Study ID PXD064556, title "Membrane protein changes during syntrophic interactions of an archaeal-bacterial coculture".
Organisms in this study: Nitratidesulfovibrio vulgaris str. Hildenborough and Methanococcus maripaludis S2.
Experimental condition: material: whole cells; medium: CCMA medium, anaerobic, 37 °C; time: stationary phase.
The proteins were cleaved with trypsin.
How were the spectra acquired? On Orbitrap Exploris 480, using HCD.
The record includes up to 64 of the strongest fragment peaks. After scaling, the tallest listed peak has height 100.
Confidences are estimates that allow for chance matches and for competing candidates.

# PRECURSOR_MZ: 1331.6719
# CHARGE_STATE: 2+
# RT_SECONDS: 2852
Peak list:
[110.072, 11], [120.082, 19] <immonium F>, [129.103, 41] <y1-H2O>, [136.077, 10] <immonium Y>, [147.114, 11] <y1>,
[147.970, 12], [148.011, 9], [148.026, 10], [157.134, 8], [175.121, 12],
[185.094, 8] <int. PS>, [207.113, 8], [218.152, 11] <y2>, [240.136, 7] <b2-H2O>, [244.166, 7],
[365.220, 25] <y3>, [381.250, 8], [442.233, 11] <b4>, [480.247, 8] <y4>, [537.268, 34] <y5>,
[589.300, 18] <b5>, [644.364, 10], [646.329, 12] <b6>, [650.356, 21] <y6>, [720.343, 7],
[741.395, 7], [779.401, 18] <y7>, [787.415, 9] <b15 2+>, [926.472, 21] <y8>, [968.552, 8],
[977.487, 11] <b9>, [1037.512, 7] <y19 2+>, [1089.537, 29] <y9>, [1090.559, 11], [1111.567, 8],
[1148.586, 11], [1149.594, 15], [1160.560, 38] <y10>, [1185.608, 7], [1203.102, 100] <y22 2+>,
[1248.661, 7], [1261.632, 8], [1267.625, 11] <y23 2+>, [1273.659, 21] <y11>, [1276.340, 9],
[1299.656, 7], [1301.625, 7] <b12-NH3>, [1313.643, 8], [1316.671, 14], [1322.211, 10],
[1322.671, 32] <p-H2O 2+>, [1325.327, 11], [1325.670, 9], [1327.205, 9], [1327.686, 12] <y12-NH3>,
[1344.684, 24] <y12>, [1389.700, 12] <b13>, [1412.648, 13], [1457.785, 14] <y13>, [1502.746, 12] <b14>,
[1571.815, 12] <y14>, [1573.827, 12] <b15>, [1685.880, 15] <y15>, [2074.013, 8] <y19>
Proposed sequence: KEPSFGPAYNNLALAYFELGDFAK
ID confidence: very strong
Also possible: none in contention
Chemical formula: C126H180N28O36 | Calculated mass: 2661.3115 Da | Precursor mass error: +6.7 ppm | Share of listed intensity explained: 70% | Bond coverage: 20 of 23 | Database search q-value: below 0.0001 | From protein: TPR domain protein (DVU_3272, Q726A1) | Location: 157-180 | Species: Nitratidesulfovibrio vulgaris | Order not shown by the fragments: P3-S4, P7-Y9